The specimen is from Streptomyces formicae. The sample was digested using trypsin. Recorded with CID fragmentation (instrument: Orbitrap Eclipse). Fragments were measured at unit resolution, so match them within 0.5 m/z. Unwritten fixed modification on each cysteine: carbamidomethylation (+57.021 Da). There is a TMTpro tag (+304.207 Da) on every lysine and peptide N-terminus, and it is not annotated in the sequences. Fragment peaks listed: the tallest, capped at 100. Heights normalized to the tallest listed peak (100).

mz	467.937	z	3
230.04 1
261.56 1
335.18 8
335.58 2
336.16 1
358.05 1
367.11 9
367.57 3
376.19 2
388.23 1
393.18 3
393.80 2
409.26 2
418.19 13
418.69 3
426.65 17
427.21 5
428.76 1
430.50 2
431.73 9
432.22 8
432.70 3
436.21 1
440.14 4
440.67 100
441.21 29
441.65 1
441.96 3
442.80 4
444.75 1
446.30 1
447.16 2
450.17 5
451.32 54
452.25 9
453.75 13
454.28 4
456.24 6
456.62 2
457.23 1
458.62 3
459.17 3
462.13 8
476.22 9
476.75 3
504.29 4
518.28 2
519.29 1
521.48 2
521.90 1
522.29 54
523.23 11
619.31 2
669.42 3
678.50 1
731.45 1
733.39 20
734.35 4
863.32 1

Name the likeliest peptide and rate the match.
  AQDNFAK (0.98)

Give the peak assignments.
y3 2+: 335.18
b4 2+: 367.11
b1: 376.19
b5-H2O 2+: 431.73
b5 2+: 440.67
y1: 451.32
y1 isotope: 452.25
prec-H2O 3+: 462.13
b6 2+ or a2: 476.22
y2: 522.29
y2 isotope: 523.23
y3: 669.42
b4: 733.39
b4 isotope: 734.35